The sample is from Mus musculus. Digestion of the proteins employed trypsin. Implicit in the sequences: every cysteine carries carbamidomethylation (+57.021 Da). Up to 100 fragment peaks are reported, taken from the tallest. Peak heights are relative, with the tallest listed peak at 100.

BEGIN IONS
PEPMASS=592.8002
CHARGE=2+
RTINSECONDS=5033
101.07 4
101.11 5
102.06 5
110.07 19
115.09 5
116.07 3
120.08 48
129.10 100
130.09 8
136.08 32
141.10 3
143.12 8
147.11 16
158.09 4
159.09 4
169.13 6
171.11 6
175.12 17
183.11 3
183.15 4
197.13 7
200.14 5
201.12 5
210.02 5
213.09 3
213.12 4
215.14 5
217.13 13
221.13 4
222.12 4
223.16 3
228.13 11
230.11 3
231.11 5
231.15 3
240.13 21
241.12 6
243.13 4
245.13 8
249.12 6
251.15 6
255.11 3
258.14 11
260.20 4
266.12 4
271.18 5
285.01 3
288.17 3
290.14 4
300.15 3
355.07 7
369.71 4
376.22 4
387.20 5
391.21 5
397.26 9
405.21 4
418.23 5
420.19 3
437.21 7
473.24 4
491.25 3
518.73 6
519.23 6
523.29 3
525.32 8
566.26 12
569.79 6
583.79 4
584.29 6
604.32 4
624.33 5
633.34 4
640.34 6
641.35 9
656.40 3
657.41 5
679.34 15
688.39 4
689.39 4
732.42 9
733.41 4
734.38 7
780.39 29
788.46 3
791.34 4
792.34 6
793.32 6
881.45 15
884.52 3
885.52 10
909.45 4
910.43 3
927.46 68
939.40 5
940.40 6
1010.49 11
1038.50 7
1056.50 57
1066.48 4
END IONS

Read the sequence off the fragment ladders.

Precursor m/z 592.8002, charge 2+, neutral mass 1183.586 Da.

The y-ion series, read from the C-terminus, with a start of 19.018 (water plus a proton):
y1 175.12: +156.10 = R
y2 290.14: +115.02 = possibly D
y3 437.21: +147.07 = F
y4 566.26: +129.05 = E
y5 679.34: +113.08 = L/I
y6 780.39: +101.05 = T
y7 927.46: +147.07 = F
y8 1056.50: +129.04 = E
Last y -> MH+ (whole peptide): 128.09 = K

b ladder, read from the N-terminal end, beginning with a proton (1.007):
b2 258.14: +257.13 = a gap that could be A + W, or E + K, or R + T
b3 405.21: +147.07 = F
b 1010.49: +605.28 = residues left unassigned
Delta mass, final b ion to full peptide (MH+ minus water): 156.09 = R

These singly charged ions give only part of the sequence: KEFTLEF[gap 115.02]R. I and L are not distinguished.

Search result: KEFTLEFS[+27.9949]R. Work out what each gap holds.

115.02: S[+27.9949], 115.027 by calculation
Calculated mass 1183.587 Da; observed 1183.586 Da.

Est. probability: 90%
Fragment ions:
  101.11 a1
  102.06 immonium E
  120.08 immonium F
  158.09 y1-17
  175.12 y1
  240.13 b2-18
  241.12 b2-17
  258.14 b2
  290.14 y2
  387.20 b3-18
  405.21 b3
  420.19 y3-17
  437.21 y3
  491.25 internal EFTL
  566.26 y4
  583.79 p-18^2
  584.29 p-17^2
  679.34 y5
  780.39 y6
  909.45 y7-18
  910.43 y7-17
  927.46 y7
  1010.49 b8
  1038.50 y8-18
  1056.50 y8